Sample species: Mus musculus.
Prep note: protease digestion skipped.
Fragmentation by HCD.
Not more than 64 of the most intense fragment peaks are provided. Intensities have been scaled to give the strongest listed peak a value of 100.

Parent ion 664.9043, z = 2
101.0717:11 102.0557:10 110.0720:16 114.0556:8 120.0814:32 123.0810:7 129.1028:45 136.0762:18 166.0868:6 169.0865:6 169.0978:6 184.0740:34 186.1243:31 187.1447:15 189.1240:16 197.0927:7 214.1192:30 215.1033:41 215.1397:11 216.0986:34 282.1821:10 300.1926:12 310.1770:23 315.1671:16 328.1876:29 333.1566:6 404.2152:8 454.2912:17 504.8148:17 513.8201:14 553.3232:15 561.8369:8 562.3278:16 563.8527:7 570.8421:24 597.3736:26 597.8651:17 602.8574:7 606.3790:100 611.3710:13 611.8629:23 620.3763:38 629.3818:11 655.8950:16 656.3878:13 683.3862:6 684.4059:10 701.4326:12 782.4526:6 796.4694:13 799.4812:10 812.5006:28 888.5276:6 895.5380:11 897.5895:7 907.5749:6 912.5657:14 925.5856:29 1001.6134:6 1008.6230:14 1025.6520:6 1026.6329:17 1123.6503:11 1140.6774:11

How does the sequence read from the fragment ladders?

Precursor m/z 664.9043 at 2+ works out to 1327.794 Da neutral mass.

For the y series, read from the C-terminus and start from water plus a proton (19.018):
y2 189.1240: +170.1062 = a gap that may be A + V, or G + L/I (this step gives no order)
y4 404.2152: +215.0912 = a gap that may be N + T, or Q + S (this step gives no order)
y ion 888.5276: +484.3124 = a stretch of undetermined residues
y ion 1001.6134: +113.0858 = L/I
Last y ion to whole peptide (MH+): 327.19 = a stretch of undetermined residues

The b series is read from the N-terminus and starts from a proton (1.007):
b1 114.0556: +113.0483 = A with the terminal +42.01
b2 215.1033: +101.0477 = T
b3 328.1876: +113.0843 = L/I
b5 597.3736: +269.1860 = a gap that may be L/I + R (this step gives no order)
b6 684.4059: +87.0323 = S
b7 812.5006: +128.0947 = K
b8 925.5856: +113.0850 = L/I
b9 1026.6329: +101.0473 = T
b10 1140.6774: +114.0445 = N
Remaining mass between the last b ion and MH+ - H2O: 170.11 = a gap that may be A + V, or G + L/I (this step gives no order)

Joining the ladders at b 597.3736 and y 888.5276: 156.09 = R

Combined: [+42.0106]-ATLLRSKLTN[170.1062]. These steps give only the mass of each gap. L stands for leucine or isoleucine, which have the same mass.

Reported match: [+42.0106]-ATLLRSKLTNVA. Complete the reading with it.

Gap 170.1062 -> VA (170.106)
Whole peptide: calculated 1327.782 Da, measured 1327.794.

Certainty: confident
Ion assignments:
* 114.0556 = b1
* 186.1243 = internal NV-CO
* 187.1447 = internal TL-CO
* 189.1240 = y2
* 197.0927 = b2-H2O
* 214.1192 = internal NV
* 215.1033 = b2
* 215.1397 = internal TL
* 216.0986 = internal TN
* 300.1926 = a3
* 310.1770 = b3-H2O
* 315.1671 = internal TNV
* 328.1876 = b3
* 404.2152 = y4
* 454.2912 = b8-H2O++
* 504.8148 = b9-H2O++
* 513.8201 = b9++
* 561.8369 = b10-H2O++
* 562.3278 = b10-NH3++
* 570.8421 = b10++
* 597.3736 = b5
* 611.3710 = b11-H2O++
* 611.8629 = b11-NH3++
* 620.3763 = b11++
* 655.8950 = p-H2O++
* 656.3878 = p-NH3++
* 684.4059 = b6
* 812.5006 = b7
* 888.5276 = y8
* 897.5895 = a8
* 907.5749 = b8-H2O
* 925.5856 = b8
* 1001.6134 = y9
* 1008.6230 = b9-H2O
* 1026.6329 = b9
* 1123.6503 = b10-NH3
* 1140.6774 = b10